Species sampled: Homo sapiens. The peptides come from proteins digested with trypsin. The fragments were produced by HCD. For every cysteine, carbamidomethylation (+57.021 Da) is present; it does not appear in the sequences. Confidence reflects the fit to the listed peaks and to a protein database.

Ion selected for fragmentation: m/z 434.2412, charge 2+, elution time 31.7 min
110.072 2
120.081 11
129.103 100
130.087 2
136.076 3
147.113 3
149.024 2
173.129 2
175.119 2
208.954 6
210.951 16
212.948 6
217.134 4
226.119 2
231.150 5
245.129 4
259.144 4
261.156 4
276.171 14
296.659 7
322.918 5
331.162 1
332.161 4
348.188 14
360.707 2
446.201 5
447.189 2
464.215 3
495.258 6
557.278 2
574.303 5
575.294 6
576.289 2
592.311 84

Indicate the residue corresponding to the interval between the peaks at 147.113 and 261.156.
Gap of 114.043 observed, consistent with residue mass 114.043 for asparagine (N).

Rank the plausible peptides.
FKPFSNK - 0.99

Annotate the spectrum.
147.11 is y1, 261.16 is y2, 348.19 is y3, 495.26 is y4, 592.31 is y5, 296.66 is y5^2, 360.71 is y6^2, 276.17 is b2, 129.10 is y1-18, 130.09 is y1-17, 331.16 is y3-17, 574.30 is y5-18, 259.14 is b2-17, 217.13 is internal-PF-28, 245.13 is internal-PF, 332.16 is internal-PFS, 446.20 is internal-PFSN, 120.08 is imm. F